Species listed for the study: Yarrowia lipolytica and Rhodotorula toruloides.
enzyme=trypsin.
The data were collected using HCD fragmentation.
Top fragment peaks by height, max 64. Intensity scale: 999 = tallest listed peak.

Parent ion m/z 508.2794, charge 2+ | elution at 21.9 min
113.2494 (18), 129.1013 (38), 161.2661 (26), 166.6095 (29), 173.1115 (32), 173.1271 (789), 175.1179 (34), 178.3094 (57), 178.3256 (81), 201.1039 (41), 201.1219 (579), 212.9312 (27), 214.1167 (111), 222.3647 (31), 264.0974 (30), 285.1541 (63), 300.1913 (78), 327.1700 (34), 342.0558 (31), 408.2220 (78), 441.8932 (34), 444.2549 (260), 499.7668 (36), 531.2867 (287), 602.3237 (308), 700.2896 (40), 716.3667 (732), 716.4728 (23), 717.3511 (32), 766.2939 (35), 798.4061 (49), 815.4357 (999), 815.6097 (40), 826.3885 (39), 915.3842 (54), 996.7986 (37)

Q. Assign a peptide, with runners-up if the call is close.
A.
* TVVNASPATR - 99%

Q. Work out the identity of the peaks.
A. 173.1271 = a_2, 175.1179 = y_1, 201.1219 = b_2, 214.1167 = VN internal, 285.1541 = VNA internal, 300.1913 = b_3, 408.2220 = y_8 2+, 444.2549 = y_4, 499.7668 = precursor-NH3 2+, 531.2867 = y_5, 602.3237 = y_6, 716.3667 = y_7, 798.4061 = y_8-NH3, 815.4357 = y_8